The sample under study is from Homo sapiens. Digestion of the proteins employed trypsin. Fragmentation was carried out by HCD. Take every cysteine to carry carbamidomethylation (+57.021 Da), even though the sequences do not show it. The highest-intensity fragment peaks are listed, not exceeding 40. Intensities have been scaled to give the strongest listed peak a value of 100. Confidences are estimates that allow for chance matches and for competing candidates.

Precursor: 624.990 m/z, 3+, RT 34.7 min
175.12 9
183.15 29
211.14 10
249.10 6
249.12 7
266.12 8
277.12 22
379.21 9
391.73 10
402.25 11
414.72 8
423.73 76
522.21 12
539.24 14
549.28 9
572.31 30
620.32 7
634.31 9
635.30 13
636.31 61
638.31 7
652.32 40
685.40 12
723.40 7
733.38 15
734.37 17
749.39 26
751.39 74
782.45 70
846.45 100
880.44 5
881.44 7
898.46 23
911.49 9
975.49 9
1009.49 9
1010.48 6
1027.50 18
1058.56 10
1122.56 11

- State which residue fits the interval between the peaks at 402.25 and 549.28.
  Measured gap 147.03 versus residue mass 147.04: a match to methionine (M) with oxidation.

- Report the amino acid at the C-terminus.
  Arginine, symbol R.

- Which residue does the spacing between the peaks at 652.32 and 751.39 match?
  The separation is 99.07, consistent with valine (V) at residue mass 99.07.

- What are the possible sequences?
  - QHLCLVFEPLSM(+15.99)NLR | secure

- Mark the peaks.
  y1 = 175.12; int PL-CO = 183.15; int PL = 211.14; b2-NH3 = 249.10; int FE-CO = 249.12; b2 = 266.12; int FE = 277.12; b3 = 379.21; y7-CH4SO++ = 391.73; y3 = 402.25; y7-H2O++ = 414.72; y7++ = 423.73; b4-NH3 = 522.21; b4 = 539.24; y4 = 549.28; y5-CH4SO = 572.31; b5-H2O = 634.31; b5-NH3 = 635.30; y5 = 636.31; b5 = 652.32; y6-CH4SO = 685.40; a6 = 723.40; b6-H2O = 733.38; b6-NH3 = 734.37; y6 = 749.39; b6 = 751.39; y7-CH4SO = 782.45; y7 = 846.45; b7-H2O = 880.44; b7-NH3 = 881.44; b7 = 898.46; y8-CH4SO = 911.49; y8 = 975.49; b8-H2O = 1009.49; b8-NH3 = 1010.48; b8 = 1027.50; y9-CH4SO = 1058.56; y9 = 1122.56

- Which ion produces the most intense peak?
  m/z 846.45 corresponds to y7, i.e. the last 7 residues (PLSMNLR), charge 1+.

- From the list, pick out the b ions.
  b2, b3, b4, b5, b6, b7 and b8.

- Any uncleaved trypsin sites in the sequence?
  No missed sites.

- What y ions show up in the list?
  y1, y3, y4, y5, y6, y7, y8 and y9.